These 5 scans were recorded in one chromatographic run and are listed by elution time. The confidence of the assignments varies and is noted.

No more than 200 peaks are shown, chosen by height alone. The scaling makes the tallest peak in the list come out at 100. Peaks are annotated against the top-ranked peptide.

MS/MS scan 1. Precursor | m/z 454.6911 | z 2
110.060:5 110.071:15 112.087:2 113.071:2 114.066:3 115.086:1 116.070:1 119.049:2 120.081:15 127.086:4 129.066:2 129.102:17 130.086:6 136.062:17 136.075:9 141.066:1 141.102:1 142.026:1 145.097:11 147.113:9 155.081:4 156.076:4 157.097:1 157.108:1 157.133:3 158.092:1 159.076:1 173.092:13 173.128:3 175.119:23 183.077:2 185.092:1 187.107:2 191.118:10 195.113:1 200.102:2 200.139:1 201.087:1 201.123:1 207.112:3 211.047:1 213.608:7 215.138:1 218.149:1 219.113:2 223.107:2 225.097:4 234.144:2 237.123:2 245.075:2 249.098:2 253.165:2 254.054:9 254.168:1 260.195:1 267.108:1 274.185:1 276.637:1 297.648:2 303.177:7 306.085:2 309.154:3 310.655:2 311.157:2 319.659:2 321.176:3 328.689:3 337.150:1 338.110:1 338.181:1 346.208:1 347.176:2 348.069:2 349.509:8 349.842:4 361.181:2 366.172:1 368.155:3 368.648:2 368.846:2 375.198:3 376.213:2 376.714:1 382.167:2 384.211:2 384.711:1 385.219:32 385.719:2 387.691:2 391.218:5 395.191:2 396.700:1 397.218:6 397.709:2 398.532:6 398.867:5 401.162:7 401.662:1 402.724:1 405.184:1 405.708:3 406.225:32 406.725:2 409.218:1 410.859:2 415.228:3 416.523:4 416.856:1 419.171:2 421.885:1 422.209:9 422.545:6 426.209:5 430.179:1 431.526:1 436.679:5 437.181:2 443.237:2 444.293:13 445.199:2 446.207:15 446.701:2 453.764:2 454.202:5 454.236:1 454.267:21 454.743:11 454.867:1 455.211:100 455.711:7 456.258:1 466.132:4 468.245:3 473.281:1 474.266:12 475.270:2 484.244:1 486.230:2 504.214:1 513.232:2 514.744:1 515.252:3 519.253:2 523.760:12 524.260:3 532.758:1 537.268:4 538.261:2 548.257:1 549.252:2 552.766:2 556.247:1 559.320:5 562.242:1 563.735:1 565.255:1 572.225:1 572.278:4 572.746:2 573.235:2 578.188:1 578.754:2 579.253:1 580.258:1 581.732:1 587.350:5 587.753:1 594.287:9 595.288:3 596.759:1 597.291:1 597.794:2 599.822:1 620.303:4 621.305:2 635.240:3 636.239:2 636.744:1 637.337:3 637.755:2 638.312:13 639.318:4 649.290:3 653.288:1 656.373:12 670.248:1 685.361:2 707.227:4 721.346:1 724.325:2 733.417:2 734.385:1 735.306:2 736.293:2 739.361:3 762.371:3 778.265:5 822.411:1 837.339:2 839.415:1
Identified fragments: y1 147.113, y2 234.144, y3 321.176, y4 468.245, y5 635.240, y6 736.293, y6^2+ 368.648, y7 837.339, y7^2+ 419.171, b2 173.092, y1-18 129.102, y1-17 130.086, y5-98 537.268, y6-98 638.312, y6-98^2+ 319.659, y7-98 739.361, b2-18 155.081, a2 145.097, p-98^2+ 405.708, immonium F 120.081, y5 iso1 636.239, y6-98 iso1 639.318
Likeliest peptide: ATTS(ph)FSSK, 0.98
PTMs: phosphorylation on S4; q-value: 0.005; Protein: RNA polymerase sigma factor RpoS (rpoS, P45684); Order not fixed by the main ion series: none

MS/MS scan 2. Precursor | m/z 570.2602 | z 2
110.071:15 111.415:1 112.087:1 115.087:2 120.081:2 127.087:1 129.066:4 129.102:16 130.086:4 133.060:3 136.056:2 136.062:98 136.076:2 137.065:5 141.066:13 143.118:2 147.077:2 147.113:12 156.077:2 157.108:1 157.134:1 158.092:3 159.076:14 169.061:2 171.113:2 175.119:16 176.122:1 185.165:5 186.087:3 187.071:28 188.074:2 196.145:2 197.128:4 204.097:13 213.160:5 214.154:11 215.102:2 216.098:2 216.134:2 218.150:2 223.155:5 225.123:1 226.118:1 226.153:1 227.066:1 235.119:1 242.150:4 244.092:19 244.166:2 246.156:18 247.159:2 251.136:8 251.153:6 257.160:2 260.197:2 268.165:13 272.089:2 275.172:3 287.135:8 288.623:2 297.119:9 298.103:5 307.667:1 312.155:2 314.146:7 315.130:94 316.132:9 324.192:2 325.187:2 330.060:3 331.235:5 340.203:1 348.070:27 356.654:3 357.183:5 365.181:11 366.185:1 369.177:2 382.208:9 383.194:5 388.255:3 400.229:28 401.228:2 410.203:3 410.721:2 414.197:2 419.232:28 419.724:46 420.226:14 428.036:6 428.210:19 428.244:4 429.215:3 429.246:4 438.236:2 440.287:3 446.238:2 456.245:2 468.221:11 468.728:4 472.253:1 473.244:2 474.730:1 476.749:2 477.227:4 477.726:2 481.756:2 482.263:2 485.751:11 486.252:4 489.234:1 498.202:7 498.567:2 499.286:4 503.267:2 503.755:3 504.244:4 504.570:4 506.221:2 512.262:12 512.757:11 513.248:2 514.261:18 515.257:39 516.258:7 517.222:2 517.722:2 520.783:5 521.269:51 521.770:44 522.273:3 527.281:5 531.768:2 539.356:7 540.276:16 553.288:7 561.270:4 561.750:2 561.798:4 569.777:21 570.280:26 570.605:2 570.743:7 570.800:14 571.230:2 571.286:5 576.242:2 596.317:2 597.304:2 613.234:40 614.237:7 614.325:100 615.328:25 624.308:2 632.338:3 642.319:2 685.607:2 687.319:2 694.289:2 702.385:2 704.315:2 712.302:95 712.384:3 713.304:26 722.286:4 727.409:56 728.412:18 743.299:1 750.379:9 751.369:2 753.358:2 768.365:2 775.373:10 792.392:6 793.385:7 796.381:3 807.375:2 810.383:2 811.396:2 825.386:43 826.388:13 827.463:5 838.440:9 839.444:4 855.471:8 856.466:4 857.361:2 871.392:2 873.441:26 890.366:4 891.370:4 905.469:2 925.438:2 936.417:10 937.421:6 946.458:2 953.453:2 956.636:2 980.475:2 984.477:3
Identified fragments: no ion series assigned
Likeliest peptide: not identified

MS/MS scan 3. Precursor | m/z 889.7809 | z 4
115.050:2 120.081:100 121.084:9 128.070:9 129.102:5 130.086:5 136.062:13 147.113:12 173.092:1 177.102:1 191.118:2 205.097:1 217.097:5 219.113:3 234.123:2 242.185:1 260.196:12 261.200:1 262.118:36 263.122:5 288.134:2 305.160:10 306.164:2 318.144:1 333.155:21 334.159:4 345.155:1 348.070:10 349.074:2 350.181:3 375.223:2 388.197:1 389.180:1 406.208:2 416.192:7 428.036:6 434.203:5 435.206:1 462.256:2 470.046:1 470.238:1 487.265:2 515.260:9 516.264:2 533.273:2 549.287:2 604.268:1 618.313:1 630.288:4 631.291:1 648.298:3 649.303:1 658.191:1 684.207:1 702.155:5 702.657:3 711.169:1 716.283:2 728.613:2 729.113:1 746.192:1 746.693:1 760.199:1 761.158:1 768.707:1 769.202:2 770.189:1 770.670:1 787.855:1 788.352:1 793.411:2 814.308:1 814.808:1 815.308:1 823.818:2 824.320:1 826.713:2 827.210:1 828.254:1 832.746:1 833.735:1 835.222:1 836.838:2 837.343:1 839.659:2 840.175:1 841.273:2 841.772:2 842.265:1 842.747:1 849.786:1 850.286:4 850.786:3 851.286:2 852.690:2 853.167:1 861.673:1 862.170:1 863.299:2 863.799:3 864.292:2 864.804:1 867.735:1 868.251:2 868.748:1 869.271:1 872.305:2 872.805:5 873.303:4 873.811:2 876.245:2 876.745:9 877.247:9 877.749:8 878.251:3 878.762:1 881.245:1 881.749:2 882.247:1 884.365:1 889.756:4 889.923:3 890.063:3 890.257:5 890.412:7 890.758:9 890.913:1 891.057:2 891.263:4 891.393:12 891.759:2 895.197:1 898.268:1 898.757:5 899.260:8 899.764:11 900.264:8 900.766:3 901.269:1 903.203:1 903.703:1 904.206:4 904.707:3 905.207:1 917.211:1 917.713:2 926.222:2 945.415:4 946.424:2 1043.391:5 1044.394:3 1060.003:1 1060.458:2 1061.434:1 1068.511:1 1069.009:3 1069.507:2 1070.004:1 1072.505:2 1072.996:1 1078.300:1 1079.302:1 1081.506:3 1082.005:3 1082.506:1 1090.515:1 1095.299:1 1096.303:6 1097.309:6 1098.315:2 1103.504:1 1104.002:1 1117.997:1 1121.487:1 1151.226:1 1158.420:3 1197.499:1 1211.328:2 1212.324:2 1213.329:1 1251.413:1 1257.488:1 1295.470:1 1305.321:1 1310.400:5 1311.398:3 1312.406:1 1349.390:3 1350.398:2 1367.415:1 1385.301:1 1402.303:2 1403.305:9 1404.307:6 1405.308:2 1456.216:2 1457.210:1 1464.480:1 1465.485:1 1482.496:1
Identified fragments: no ion series assigned
Likeliest peptide: none found

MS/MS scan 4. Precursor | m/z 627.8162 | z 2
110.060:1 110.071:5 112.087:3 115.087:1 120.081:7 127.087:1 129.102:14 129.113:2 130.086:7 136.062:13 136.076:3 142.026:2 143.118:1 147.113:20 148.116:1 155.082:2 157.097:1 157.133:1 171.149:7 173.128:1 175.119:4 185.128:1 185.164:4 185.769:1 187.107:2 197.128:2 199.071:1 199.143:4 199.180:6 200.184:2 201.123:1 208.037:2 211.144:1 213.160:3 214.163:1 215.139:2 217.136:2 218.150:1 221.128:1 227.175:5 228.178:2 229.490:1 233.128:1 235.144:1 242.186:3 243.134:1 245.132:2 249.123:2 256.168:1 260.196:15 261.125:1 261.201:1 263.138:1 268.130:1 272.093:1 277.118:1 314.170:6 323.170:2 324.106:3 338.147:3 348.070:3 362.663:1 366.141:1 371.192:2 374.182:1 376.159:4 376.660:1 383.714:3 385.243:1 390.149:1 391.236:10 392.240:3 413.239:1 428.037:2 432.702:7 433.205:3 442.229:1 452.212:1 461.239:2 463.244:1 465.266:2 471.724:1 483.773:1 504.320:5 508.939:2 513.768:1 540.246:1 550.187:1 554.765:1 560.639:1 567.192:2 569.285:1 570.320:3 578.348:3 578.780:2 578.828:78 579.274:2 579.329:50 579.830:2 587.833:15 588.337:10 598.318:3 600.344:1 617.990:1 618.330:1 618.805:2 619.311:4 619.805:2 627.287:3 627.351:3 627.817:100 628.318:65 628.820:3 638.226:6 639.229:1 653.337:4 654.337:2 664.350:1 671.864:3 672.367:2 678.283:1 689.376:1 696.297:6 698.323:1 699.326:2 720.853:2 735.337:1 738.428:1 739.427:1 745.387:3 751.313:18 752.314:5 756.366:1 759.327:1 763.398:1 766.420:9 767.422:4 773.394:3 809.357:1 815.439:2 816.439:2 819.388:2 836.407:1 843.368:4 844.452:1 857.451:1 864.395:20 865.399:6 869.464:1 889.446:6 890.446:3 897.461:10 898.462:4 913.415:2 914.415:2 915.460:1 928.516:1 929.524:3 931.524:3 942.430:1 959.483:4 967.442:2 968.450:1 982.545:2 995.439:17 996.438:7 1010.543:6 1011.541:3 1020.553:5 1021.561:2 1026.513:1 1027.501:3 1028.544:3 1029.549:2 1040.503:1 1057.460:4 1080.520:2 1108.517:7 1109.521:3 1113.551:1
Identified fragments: y1 147.113, y2 260.196, y3 391.236, y4 504.320, y8 931.524, b2 324.106, b4 567.192, b5 638.226, b6 751.313, b6^2+ 376.159, b7 864.395, b7^2+ 432.702, b8 995.439, b9 1108.517, b9^2+ 554.765, y1-18 129.102, y1-17 130.086, y2-18 242.186, y9-18 1080.520, b5-98 540.246, b6-98 653.337, b7-98 766.420, b7-98^2+ 383.714, b8-98 897.461, b9-98 1010.543, a1 129.113, a8 967.442, p-98^2+ 578.828, p-18^2+ 618.805, p^2+ 627.817, int AI-28 157.133, int AI 185.128, int II-28 199.180, int IM-28 217.136, int II 227.175, int IM 245.132, immonium R-17 112.087, y1 iso1 148.116, int II-28 iso1 200.184, int II iso1 228.178, y2 iso1 261.201, b6^2+ iso1 376.660, y3 iso1 392.240, b7^2+ iso1 433.205, p-98^2+ iso1 579.329, p-98^2+ iso2 579.830, p^2+ iso1 628.318, p^2+ iso2 628.820, b5 iso1 639.229, b6-98 iso1 654.337, b6 iso1 752.314, b7-98 iso1 767.422, b7 iso1 865.399, b8-98 iso1 898.462, a8 iso1 968.450, b8 iso1 996.438, b9-98 iso1 1011.541, b9 iso1 1109.521
Likeliest peptide: RS(ph)ENAIIMLK, 0.90
PTMs: phosphorylation on S2; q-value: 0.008; Protein: LPS-assembly protein LptD (lptD, Q9I5U2); Order not fixed by the main ion series: R1-S2, E3-N4

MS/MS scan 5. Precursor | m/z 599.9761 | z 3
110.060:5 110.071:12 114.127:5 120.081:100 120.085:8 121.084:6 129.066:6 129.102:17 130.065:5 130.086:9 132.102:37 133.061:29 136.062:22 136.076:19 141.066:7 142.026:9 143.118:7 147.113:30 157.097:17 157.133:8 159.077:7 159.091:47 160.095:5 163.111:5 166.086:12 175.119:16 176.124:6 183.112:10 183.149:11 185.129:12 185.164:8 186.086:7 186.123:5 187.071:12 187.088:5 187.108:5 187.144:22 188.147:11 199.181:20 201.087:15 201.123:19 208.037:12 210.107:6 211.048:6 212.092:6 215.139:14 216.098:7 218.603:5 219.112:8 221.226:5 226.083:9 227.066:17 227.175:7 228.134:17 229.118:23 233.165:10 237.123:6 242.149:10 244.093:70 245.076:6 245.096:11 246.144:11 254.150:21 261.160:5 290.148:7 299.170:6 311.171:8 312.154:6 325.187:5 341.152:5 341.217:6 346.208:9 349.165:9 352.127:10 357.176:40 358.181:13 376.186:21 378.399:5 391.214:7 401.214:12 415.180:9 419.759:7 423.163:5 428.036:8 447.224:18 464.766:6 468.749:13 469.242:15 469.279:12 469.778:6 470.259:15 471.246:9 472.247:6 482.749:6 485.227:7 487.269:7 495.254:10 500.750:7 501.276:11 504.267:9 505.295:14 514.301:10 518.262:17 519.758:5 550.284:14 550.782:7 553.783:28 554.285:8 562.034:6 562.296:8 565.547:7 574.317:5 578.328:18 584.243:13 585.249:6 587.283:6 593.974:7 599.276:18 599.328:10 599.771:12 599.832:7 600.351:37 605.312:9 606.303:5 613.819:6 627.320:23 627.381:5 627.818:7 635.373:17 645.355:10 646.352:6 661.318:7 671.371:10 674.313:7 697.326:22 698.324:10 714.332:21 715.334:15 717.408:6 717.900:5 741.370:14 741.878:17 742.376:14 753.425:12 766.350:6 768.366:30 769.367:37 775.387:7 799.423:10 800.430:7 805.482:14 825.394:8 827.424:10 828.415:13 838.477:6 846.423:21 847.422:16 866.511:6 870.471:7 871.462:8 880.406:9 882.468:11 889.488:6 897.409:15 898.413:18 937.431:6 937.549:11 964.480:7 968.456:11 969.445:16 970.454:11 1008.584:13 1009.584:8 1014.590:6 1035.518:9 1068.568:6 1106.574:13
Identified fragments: y1 132.102, y2 246.144, b2 157.097, b3 228.134, b4 341.217, b9 964.480, b9^2+ 482.749, b10 1035.518, b10^2+ 518.262, b11 1106.574, b11^2+ 553.783, b12^2+ 627.320, b14^2+ 741.370, y2-17 229.118, y3-18 299.170, y4-17 415.180, b8-98 753.425, b9-98 866.511, b10-98 937.549, b10-98^2+ 469.279, b11-98 1008.584, b12-98^2+ 578.328, b15-17^2+ 768.366, b16-17^2+ 825.394, a2 129.102, p-18^3+ 593.974, int GAL 242.149, int AAF 290.148, int FLD 376.186, int AFLD 447.224, immonium F 120.081, immonium F iso1 121.084, b10-98^2+ iso1 469.778, b11^2+ iso1 554.285, b12^2+ iso1 627.818, b14^2+ iso1 741.878, b14^2+ iso2 742.376, b11-98 iso1 1009.584
Likeliest peptide: VGALSKS(ph)QLAAFLDANI, 0.70; else VGALS(ph)KSQLAAFLDANI, 0.25
Protein: Thioredoxin (trxA, Q9X2T1)

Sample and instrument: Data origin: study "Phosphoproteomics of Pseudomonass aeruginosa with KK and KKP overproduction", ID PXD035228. The material is from Pseudomonas aeruginosa PAO1. Conditions of this sample: strain: PAO1; genotype: overexpression of pfkA-pfkB-pfpC (KKP) from pHERD20T; treatment: L-arabinose induction; medium: LB with ampicillin. The proteins were cleaved with trypsin. Tandem mass spectra were obtained on Q Exactive HF by means of HCD fragmentation.